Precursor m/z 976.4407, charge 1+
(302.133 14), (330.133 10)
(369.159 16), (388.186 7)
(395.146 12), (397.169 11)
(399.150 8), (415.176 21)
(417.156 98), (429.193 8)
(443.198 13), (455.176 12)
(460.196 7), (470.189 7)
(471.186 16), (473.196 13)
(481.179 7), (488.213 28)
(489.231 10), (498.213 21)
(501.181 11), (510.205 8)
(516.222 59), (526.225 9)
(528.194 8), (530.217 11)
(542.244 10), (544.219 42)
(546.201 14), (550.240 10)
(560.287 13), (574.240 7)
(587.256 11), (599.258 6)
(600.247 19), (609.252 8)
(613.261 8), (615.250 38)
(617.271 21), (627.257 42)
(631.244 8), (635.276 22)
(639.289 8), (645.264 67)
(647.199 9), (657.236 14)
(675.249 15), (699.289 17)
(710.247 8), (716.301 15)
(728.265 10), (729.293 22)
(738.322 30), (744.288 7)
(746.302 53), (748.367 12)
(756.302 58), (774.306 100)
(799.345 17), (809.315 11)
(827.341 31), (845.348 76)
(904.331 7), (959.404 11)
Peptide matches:
* TEADVEEAL, probability 99%
Mods: none
Calculated monoisotopic mass: 975.4397 Da
Cleavages seen: 6 of 8
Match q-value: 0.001
Source protein: DNA replication licensing factor MCM5 (MCM5, P33992)
Residues: 633-641
Stretches of unproven order: T1-A3
Interpreted peaks: 302.133 b3+ | 399.150 b4-H2O+ | 415.176 int. EADV | 417.156 b4+ | 429.193 int. VEEA | 498.213 b5-H2O+ | 516.222 b5+ | 560.287 y5+ | 617.271 a6+ | 627.257 b6-H2O+ | 645.264 b6+ | 746.302 a7+ | 756.302 b7-H2O+ | 774.306 b7+ | 827.341 b8-H2O+ | 845.348 b8+ | 959.404 prec-NH3+

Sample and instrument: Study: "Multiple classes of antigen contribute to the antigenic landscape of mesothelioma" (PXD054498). Sample: Homo sapiens. Experimental condition: material: pleural effusion cells; clinical group: epithelioid malignant pleural mesothelioma; extract: HLA class I peptides (W6/32 immunoprecipitation). There was no protease digestion in this experiment. Mass spectrometer used: Bruker Daltonics timsTOF series.